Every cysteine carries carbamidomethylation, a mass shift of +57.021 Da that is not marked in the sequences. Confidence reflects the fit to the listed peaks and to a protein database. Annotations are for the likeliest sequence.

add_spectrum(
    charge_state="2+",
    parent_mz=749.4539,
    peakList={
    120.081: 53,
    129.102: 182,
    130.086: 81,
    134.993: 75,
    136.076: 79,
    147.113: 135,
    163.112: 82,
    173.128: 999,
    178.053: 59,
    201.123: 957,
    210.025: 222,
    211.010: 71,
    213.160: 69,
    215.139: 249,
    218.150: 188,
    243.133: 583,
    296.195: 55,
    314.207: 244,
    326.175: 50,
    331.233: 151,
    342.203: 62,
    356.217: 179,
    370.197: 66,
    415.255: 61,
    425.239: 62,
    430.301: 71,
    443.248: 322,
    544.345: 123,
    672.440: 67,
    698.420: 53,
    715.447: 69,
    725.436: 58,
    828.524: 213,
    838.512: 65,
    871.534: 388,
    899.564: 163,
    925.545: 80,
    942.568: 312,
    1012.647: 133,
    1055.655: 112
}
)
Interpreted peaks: y1 +K 147.113; y2 +A 218.150; y3 +L 331.233; y4 +V 430.301; y5 +N 544.345; y6 +K(+43.01) 715.447; y8 +GV 871.534; y9 +A 942.568; y10 +L 1055.655; b2 +TV 201.123; b3 +L 314.207; b4 +E 443.248; y1-H2O 129.102; y1-NH3 130.086; y6-NH3 698.420; y9-NH3 925.545; b3-H2O 296.195; b4-H2O 425.239; a2 173.128; a4 415.255; VL internal 213.160; LE-CO internal 215.139; LE internal 243.133; VLE internal 342.203; LEL internal 356.217
Proposed peptide: TVLELAGVK(+43.01)NVLAK (strong)
Modifications: carbamylation on K9
Elemental formula: C67H120N18O20
Precursor error: +0.4 ppm
Backbone bonds with an ion: 11 of 13
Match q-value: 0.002
Source protein: Small ribosomal subunit protein uS5 (rpsE, Q31L23)
Species: Synechococcus elongatus
Residues whose order the peaks leave open: T1-V2, G7-V8

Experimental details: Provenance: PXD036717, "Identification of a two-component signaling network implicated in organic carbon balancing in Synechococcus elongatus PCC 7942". Species: Synechococcus elongatus PCC 7942 = FACHB-805. Conditions of this sample: strain: PCC 7942; material: cells; genotype: sucrose export strain (CscB-SPS); extract: streptavidin-enriched biotinylated proteins; comparison: ManS-APEX2 bait versus parent strain without fusion. Proteolysis: trypsin. Data acquired on Q Exactive. The software merged each recognised isotope cluster into one peak at charge 1.